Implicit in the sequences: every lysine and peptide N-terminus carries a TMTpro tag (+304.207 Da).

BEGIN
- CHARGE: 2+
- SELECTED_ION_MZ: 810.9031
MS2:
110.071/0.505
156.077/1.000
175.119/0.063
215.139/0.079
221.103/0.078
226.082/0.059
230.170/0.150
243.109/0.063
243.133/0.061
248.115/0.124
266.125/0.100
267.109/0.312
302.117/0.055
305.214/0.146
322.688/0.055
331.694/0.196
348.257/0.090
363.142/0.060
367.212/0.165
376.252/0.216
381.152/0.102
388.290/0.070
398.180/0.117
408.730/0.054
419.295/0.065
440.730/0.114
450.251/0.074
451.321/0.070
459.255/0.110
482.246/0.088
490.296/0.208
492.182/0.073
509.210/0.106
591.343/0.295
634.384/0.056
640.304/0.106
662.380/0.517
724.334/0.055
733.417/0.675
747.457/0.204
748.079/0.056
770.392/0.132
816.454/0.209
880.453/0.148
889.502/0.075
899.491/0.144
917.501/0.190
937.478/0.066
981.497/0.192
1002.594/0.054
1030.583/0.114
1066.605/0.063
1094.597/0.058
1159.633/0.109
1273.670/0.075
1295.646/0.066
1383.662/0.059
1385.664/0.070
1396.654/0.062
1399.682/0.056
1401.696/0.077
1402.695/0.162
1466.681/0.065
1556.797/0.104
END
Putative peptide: ANTAAM[Oxidation]TLENQH (confidence 99%)
Mods: oxidation on M6
Formula: C60[13C]7H110N18[15N]2O24S
Share of listed intensity explained: 64%
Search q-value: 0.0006
Protein: Meprin A subunit beta (Mep1b, Q61847)
Observed mass: 1619.792 Da
Peptide ends: one end was not made by the enzyme
Order not fixed by the main ion series: L8-E9, N10-Q11
What each peak is:
y1 156.08
b5 733.42
b4 662.38
H immonium 110.07
y2-NH3 267.11
b3 591.34
b1 376.25
b6-CH4SO 816.45
b2 490.30
b7 981.50
b7-CH4SO 917.50
b6 880.45
whole tag 305.21
y3 398.18
b8-CH4SO 1030.58
b9-CH4SO 1159.63
y4-H2O 509.21
y5 640.30
y3-NH3 381.15
y2-H2O 266.13
a1 348.26
internal TL 215.14
b10-CH4SO 1273.67
internal NQ 243.11
internal LE 243.13
a4 634.38
y6-NH3 724.33

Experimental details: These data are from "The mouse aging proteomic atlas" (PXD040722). Sample: Mus musculus. Conditions of this sample: strain: C57BL/6J; genotype: wild type; mixed in run: ages 6, 15, 24 and 30 months. Digestion: trypsin. Spectra were acquired on Orbitrap Fusion Lumos.